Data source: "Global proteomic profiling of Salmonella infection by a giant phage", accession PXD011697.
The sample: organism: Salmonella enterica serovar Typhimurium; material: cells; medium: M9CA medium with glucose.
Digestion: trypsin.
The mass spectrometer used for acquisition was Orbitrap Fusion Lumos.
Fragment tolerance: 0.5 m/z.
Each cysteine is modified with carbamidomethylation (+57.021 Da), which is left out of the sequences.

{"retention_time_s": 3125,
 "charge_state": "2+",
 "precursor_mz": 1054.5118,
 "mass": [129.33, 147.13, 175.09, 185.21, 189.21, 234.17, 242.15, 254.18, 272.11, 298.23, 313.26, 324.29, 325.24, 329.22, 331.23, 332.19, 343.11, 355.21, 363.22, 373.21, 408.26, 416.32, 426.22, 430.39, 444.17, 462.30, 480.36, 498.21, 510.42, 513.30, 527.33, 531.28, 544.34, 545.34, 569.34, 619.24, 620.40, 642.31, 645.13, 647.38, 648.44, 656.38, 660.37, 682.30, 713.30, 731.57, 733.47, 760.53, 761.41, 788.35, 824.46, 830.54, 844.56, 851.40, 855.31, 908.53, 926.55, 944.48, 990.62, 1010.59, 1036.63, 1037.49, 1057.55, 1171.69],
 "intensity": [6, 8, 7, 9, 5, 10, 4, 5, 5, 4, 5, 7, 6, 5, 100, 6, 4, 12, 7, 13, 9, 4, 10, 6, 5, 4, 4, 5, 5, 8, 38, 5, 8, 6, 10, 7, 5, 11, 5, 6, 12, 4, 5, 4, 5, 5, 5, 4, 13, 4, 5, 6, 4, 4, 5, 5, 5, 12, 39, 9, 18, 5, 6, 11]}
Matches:
1. STTTASM[Oxidation]QINLNSTDPVPSK 99%
Modified residues: oxidation on M7; Monoisotopic mass: 2107.0103 Da; Error: -0.6 ppm; Matched intensity: 46%; Bonds covered: 13 of 19; Measured neutral mass: 2107.009 Da; Stretches of unproven order: S1-T2, T3-A5, S6-Q8, S13-T14
Annotation: y1 = 147.13, y2 = 234.17, y3 = 331.23, y4 = 430.39, y5 = 527.33, y6 = 642.31, y8 = 830.54, y9 = 944.48, y10 = 1057.55, y11 = 1171.69, b2 = 189.21, b5 = 462.30, b8 = 824.46, y3-H2O = 313.26, y9-H2O = 926.55, b3-H2O = 272.11, b4-H2O = 373.21, b5-H2O = 444.17, b6-H2O = 531.28, a4 = 363.22